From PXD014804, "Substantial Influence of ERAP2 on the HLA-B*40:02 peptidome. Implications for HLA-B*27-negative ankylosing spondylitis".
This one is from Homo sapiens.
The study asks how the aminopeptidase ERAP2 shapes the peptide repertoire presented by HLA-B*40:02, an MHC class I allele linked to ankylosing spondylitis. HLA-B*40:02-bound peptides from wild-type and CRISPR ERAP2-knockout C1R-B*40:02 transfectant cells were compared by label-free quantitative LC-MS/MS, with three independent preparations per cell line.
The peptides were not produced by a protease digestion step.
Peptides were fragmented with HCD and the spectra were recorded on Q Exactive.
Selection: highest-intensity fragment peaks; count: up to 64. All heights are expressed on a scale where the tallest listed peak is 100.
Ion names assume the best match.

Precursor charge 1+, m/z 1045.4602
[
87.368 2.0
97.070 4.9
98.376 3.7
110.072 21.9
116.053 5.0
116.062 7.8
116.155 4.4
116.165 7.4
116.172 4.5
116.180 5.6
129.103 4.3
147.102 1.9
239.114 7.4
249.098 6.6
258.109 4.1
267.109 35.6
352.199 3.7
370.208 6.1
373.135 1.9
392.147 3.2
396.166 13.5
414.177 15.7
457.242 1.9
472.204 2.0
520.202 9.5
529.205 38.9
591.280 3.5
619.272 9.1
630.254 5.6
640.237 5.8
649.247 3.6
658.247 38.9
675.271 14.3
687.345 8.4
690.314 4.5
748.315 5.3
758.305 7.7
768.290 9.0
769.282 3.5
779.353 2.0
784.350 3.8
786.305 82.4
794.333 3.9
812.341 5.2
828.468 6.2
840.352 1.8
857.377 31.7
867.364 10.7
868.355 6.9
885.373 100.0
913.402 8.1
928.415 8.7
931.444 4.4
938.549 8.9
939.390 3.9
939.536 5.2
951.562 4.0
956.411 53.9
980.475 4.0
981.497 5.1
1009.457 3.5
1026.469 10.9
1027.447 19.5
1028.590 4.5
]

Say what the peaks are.
779.35 y_7 | 267.11 b_2 +HE | 414.18 b_3 +F | 529.21 b_4 +D | 658.25 b_5 +E | 786.31 b_6 +Q | 885.37 b_7 +V | 956.41 b_8 +A | 370.21 y_4-H2O | 640.24 b_5-H2O | 768.29 b_6-H2O | 769.28 b_6-NH3 | 867.36 b_7-H2O | 868.36 b_7-NH3 | 939.39 b_8-NH3 | 239.11 a_2 | 630.25 a_5 | 758.31 a_6 | 857.38 a_7 | 928.42 a_8 | 1027.45 prec-H2O | 258.11 internal EQ | 373.14 internal DEQ | 392.15 internal EFD | 472.20 internal DEQV | 520.20 internal FDEQ | 110.07 Imm-H

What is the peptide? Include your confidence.
HEFDEQVAA (prob. 99%)